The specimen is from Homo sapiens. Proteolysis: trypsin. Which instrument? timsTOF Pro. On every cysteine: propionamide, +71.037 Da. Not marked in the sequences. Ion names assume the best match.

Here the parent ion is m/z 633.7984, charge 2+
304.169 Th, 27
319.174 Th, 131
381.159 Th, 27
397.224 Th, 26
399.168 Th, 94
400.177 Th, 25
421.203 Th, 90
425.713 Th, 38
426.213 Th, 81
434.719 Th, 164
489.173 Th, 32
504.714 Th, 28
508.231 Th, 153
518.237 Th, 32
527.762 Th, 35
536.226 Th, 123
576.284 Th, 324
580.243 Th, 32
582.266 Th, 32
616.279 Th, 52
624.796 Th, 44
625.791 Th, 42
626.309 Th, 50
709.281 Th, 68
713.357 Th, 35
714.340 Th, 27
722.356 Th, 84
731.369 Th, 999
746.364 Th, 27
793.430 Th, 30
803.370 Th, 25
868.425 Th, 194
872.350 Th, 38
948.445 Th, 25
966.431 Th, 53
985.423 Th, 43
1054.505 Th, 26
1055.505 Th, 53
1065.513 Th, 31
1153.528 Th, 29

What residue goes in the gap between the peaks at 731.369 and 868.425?
Peak-to-peak difference 137.056; matches histidine (H), residue mass 137.059.

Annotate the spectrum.
ion	m/z
y3	319.174
b3-H2O	381.159
b3	399.168
y8-H2O^2+	425.713
y8^2+	434.719
a4	508.231
y9^2+	527.762
b4	536.226
y10^2+	576.284
prec-H2O^2+	624.796
y7-H2O	713.357
y7-NH3	714.340
y7	731.369
b6	746.364
y8	868.425
y9	1054.505

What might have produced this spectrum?
DPWHPLSDGSR 0.99